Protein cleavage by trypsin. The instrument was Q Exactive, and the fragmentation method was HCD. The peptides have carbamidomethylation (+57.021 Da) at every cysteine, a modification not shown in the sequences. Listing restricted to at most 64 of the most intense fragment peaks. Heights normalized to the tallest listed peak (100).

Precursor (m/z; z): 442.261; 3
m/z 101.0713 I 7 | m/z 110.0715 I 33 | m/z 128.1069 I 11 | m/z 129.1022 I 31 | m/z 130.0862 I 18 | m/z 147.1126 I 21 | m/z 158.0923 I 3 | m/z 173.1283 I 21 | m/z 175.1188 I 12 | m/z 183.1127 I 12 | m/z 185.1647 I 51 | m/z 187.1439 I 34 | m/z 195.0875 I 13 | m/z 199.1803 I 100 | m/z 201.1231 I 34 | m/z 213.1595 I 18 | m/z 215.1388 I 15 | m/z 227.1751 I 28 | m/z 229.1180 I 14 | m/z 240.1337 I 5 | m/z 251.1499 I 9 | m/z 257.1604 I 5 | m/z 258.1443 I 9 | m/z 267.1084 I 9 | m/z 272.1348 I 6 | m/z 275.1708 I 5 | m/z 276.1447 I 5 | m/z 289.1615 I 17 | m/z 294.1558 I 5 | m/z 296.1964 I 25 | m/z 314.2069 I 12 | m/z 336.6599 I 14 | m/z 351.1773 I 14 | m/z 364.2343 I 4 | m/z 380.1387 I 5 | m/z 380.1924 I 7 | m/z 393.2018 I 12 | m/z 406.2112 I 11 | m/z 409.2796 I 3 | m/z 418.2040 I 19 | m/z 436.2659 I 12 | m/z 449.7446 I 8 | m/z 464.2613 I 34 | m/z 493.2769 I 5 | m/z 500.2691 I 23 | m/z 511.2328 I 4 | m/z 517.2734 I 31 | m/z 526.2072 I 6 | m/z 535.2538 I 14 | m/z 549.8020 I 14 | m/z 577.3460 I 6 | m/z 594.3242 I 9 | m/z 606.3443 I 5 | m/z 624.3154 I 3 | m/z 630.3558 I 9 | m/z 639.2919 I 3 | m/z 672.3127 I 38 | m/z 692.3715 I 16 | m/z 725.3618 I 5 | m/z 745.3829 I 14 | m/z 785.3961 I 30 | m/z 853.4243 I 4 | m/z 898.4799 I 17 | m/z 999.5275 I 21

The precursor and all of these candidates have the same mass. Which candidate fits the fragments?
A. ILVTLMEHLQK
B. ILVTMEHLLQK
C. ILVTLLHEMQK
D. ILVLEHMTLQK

Answer: C

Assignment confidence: very high
Peak assignments:
* 199.1803 = a2
* 185.1647 = int LV-CO
* 672.3127 = y5
* 187.1439 = int TL-CO
* 201.1231 = int VT
* 110.0715 = imm. H
* 129.1022 = y1-H2O
* 785.3961 = y6
* 227.1751 = b2
* 296.1964 = int LVT-H2O
* 500.2691 = y8++
* 173.1283 = int VT-CO
* 147.1126 = y1
* 999.5275 = y8
* 130.0862 = y1-NH3
* 213.1595 = int LV
* 898.4799 = y7
* 215.1388 = int TL
* 549.8020 = y9++
* 535.2538 = y4
* 336.6599 = y5++
* 393.2018 = y6++
* 183.1127 = int VT-H2O
* 314.2069 = int LVT
* 406.2112 = y3
* 267.1084 = int HE
* 251.1499 = int LH
* 258.1443 = y2-NH3
* 449.7446 = y7++
* 380.1924 = int LHE
* 101.0713 = imm. Q
* 526.2072 = int HEMQ
* 257.1604 = y2-H2O
* 493.2769 = int LLHE
* 275.1708 = y2
* 606.3443 = y10++
* 511.2328 = int LHEM
* 364.2343 = int LLH
* 409.2796 = b4-H2O
Apparently also in the isolation window: HGVGIIDIVENR (3+, m/z 441.25): y1 175.1188, b2 195.0875, y2 289.1615, b3 294.1558, b4 351.1773, y3 418.2040, b5 464.2613, y4 517.2734, b6 577.3460, y5 630.3558, b7 692.3715, y6 745.3829